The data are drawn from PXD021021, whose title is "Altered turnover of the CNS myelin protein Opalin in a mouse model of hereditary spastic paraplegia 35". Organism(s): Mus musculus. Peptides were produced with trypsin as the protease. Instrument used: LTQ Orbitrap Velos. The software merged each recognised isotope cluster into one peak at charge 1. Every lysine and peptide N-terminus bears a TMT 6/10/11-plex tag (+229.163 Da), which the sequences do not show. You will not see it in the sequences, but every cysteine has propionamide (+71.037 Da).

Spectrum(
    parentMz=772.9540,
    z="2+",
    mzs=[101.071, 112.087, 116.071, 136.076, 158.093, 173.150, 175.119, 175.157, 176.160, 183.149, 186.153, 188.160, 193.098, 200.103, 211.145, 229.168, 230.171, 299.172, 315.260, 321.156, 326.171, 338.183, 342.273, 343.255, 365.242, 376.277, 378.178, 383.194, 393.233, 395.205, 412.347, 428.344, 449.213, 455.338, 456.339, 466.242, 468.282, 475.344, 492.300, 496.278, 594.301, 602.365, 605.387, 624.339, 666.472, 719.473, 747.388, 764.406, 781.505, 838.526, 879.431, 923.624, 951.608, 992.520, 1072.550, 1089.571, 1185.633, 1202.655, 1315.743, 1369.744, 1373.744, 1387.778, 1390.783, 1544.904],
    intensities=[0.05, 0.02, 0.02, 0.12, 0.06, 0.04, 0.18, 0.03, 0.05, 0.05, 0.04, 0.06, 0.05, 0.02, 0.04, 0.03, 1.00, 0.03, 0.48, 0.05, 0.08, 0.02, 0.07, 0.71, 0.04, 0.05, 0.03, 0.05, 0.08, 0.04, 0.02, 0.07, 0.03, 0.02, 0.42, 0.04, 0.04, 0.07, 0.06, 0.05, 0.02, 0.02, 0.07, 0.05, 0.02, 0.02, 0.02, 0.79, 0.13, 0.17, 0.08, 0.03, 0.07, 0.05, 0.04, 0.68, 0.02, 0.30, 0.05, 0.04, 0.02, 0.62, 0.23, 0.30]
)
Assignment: ILPLDGLQAGYR (99%)
Molecular formula: C68[13C]4H118N17[15N]O19 | Calculated mass: 1543.8925 Da | Share of listed intensity explained: 77% | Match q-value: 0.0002 | Protein match: 1-phosphatidylinositol 4,5-bisphosphate phosphodiesterase (Plcb4, Q91UZ1) | Position in protein: 786-797 | Species: Mus musculus | Neutral mass: 1543.893 Da | Residues the ladder does not order: none
Interpreted peaks:
101.071: immonium Q
112.087: immonium R-NH3
136.076: immonium Y
158.093: y1-NH3
175.119: y1
183.149: internal LP-CO
200.103: internal QA
211.145: internal LP
230.171: tag ion
299.172: internal GLQ
315.260: a1
321.156: y2-NH3
326.171: internal PLD
338.183: y2
343.255: b1
378.178: y3-NH3
383.194: internal PLDG
395.205: y3
428.344: a2
449.213: y4-NH3
456.339: b2
466.242: y4
496.278: internal PLDGL
594.301: y5
624.339: internal PLDGLQ
666.472: b4
764.406: y7
781.505: b5
838.526: b6
879.431: y8
951.608: b7
992.520: y9
1072.550: y10-NH3
1089.571: y10
1185.633: y11-NH3
1202.655: y11
1544.904: precursor